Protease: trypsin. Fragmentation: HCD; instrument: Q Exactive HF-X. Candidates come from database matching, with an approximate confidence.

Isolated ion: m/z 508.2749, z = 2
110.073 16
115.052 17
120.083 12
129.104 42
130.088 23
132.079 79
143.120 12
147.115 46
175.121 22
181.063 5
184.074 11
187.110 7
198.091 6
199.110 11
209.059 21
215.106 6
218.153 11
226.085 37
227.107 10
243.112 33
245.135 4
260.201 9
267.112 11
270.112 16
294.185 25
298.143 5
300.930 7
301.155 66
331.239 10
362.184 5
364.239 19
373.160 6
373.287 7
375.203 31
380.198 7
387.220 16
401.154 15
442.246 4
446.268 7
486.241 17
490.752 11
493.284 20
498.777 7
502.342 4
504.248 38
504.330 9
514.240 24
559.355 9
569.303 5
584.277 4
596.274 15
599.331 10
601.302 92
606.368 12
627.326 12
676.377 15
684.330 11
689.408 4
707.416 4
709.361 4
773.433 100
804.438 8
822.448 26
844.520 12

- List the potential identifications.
  NQPGDMLLK [very high]

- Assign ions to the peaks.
  129.104	y1-H2O
130.088	y1-NH3
147.115	y1
226.085	b2-NH3
243.112	b2
260.201	y2
270.112	internal PGD
373.287	y3
387.220	y7(2+)
401.154	internal PGDM
442.246	y8-H2O(2+)
504.330	y4
514.240	internal PGDML
627.326	internal PGDMLL
676.377	y6
773.433	y7
Apparently also in the isolation window: LLHELTDVPEAER/3 at m/z 507.94, with y1 175.121, b3 364.239, y3 375.203, b4 493.284, y4 504.248, y5 601.302, b5 606.368, b6 707.416, b7 822.448